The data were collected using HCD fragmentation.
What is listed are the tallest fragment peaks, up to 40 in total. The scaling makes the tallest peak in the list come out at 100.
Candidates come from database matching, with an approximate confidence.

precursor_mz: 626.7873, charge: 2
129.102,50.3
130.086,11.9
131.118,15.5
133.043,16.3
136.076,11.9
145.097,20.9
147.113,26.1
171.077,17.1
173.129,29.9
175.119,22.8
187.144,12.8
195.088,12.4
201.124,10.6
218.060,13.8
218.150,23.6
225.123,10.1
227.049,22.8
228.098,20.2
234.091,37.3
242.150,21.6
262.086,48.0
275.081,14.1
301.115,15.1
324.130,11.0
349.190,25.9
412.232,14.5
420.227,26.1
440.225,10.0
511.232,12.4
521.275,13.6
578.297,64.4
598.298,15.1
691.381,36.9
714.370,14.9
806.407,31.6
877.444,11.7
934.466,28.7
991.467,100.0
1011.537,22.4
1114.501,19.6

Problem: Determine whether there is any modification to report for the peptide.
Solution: Yes. Present: carbamidomethylation on C2.

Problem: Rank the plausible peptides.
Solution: TC(cam)GGADIGTAMAK [near certain, 99%]

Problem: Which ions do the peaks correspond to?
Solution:
129.102	y1-H2O
130.086	y1-NH3
133.043	imm C(cam)
147.113	y1
201.124	y2-NH3
218.060	internal-C(cam)G
218.150	y2
234.091	a2
262.086	b2
275.081	internal-C(cam)GG
301.115	internal-GGAD
349.190	y3
420.227	y4
521.275	y5
578.297	y6
691.381	y7
806.407	y8
877.444	y9
934.466	y10

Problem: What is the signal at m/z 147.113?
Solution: m/z 147.113 is y1: the last residue (K), charge 1+.